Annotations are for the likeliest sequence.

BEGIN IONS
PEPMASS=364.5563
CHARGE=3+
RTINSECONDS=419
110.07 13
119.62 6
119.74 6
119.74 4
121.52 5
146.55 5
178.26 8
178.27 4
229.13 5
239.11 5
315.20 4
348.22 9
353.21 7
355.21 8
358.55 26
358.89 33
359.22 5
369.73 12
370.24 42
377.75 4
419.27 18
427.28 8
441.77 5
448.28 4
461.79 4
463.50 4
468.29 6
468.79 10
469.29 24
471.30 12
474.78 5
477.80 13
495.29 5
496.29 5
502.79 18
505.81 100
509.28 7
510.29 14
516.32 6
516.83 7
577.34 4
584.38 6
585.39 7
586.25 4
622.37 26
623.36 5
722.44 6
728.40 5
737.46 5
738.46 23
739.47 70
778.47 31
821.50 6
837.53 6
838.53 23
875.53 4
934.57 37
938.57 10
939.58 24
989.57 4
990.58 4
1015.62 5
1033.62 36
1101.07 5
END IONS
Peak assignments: 377.75 (y6 2+), 427.28 (y7 2+), 477.80 (y8 2+), 315.20 (z2), 471.30 (z3), 584.38 (z4), 738.46 (z6), 369.73 (z6 2+), 837.53 (z7), 419.27 (z7 2+), 938.57 (z8), 239.11 (b2), 355.21 (c3), 509.28 (c5), 622.37 (c6), 778.47 (c7), 934.57 (c8), 737.46 (y6-NH3), 469.29 (y8-NH3 2+), 585.39 (z4+H), 739.47 (z6+H), 838.53 (z7+H), 939.58 (z8+H), 358.55 (p-H2O 3+), 358.89 (p-NH3 3+), 110.07 (H immonium)
Best match: HTVGPIRRR
P(correct): 99%
Runners-up: none
Elemental formula: C46H82N20O11
Theoretical neutral mass: 1090.6472 Da
Mass error: -0.1 ppm
Share of listed intensity explained: 54%
Bond coverage: 7 of 8
From protein: Forkhead box protein P1 (FOXP1, Q9H334)
Protein positions: 430-438
Neutral mass: 1090.647 Da

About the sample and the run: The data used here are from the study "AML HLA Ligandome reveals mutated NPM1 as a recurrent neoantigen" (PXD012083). The biological source of the sample is Homo sapiens. Recorded for this sample: clinical group: acute myeloid leukemia; extract: HLA-bound peptides (immunoprecipitation). The peptides went into the measurement without being digested by a protease. Tandem mass spectra were obtained by EThcD.